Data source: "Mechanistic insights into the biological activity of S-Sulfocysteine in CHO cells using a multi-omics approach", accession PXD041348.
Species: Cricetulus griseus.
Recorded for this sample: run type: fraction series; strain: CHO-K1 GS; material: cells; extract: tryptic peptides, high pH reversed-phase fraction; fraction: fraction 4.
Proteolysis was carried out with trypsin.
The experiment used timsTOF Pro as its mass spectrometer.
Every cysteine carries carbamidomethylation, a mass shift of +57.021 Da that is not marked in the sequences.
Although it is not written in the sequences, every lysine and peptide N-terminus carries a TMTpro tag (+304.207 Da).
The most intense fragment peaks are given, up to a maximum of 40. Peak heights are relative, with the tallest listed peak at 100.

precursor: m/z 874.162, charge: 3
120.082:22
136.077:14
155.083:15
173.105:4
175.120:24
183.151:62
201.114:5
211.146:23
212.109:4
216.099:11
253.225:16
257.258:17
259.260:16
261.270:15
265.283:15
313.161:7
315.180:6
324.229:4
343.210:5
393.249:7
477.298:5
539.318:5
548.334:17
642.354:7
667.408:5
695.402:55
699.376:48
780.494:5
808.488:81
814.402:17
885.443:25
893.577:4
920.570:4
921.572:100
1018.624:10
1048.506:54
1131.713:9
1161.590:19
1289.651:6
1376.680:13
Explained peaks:
175.12	y1
642.35	y6
699.38	y7
814.40	y8
885.44	y9
1048.51	y10
1161.59	y11
1289.65	y12
1376.68	y13
477.30	b2
548.33	b3
695.40	b4
808.49	b5
921.57	b6
1018.62	b7
1131.71	b8
667.41	a4
780.49	a5
893.58	a6
155.08	int(GP)
183.15	int(LP-28)
211.15	int(LP)
216.10	int(SQ)
324.23	int(LLP)
539.32	int(PILSQ)
120.08	Imm-F
136.08	Imm-Y
Top hit: TAAFLLPILSQIYADGPGEALR
Probability: 0.99
Other candidates: -
Calculated mass: 2619.4597 Da; Bond coverage: 16 of 21; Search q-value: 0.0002; Stretches of unproven order: T1-A2, P17-L21